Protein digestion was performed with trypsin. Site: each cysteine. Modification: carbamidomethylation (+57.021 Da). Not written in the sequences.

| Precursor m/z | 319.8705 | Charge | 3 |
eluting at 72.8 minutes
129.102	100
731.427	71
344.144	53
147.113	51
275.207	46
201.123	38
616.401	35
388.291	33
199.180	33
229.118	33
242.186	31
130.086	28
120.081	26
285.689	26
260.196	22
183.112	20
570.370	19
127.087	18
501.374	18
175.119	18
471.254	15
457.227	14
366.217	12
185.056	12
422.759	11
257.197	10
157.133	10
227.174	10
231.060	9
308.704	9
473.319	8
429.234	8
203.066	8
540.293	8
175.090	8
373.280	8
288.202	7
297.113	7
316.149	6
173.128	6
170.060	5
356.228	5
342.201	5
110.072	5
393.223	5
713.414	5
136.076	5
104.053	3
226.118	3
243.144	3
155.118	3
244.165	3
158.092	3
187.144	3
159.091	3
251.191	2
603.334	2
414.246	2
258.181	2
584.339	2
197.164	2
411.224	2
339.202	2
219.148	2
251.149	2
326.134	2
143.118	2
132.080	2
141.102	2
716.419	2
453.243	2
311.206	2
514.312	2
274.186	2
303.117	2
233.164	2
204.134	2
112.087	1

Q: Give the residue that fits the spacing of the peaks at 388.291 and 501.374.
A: Gap 113.083: leucine or isoleucine (L/I), residue mass 113.084.

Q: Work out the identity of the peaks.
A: y1 147.113, y2 275.207, y3 388.291, y4 501.374, y4^2 251.191, y5 616.401, y5^2 308.704, y6 731.427, y6^2 366.217, y7^2 422.759, b2 227.174, b3 342.201, b4 457.227, y1-H2O 129.102, y1-NH3 130.086, y2-H2O 257.197, y2-NH3 258.181, y6-H2O 713.414, y7-NH3^2 414.246, a2 199.180, a4 429.234, internal LDD 344.144

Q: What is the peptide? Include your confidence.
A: ILDDIIKK, probability 99%

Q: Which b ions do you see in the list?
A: b2, b3 and b4.

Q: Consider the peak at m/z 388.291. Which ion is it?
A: m/z 388.291 = y3; the last 3 residues (IKK), charge 1+.

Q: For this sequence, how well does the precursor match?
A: The expected m/z is 319.8708, making the error -1.0 ppm.